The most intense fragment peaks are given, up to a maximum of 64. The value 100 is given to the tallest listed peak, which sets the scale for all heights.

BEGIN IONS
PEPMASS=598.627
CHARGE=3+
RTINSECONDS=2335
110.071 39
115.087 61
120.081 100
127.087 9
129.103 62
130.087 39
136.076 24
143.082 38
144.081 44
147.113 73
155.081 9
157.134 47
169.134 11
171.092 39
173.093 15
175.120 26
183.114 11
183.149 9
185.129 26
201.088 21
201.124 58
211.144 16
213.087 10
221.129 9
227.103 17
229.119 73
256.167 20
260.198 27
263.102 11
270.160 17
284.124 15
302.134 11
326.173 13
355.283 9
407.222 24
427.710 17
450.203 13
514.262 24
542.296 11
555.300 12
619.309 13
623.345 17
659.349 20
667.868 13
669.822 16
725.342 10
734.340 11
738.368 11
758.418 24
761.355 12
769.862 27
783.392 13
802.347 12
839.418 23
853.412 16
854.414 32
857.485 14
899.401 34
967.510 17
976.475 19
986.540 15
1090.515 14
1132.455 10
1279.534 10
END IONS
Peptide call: AAIAETFNHTDSEFLK (high)
Modified residues: none
Molecular formula: C80H120N20O27
Calculated monoisotopic mass: 1792.8632 Da
Share of listed intensity explained: 44%
Bonds covered: 11 of 15
Annotated peaks: 147.113 y1, 260.198 y2, 623.345 y5, 738.368 y6, 839.418 y7, 976.475 y8, 1090.515 y9, 669.822 y11++, 734.340 y12++, 769.862 y13++, 143.082 b2, 256.167 b3, 129.103 y1-H2O, 130.087 y1-NH3, 725.342 y12-H2O++, 761.355 y13-NH3++, 853.412 y15-NH3++, 115.087 a2, 284.124 int AET-H2O, 302.134 int AET, 110.071 immonium H, 120.081 immonium F

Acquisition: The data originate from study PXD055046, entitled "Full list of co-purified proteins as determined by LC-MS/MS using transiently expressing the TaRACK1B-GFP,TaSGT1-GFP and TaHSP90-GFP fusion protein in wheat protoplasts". Sample species: Triticum aestivum. Recorded for this sample: material: protoplasts; genotype: transient expression of TaSGT1-GFP; treatment: bait TaSGT1-GFP; time: 16 h after transfection; extract: immunoprecipitation eluate. Enzyme: trypsin. Ions fragmented via HCD.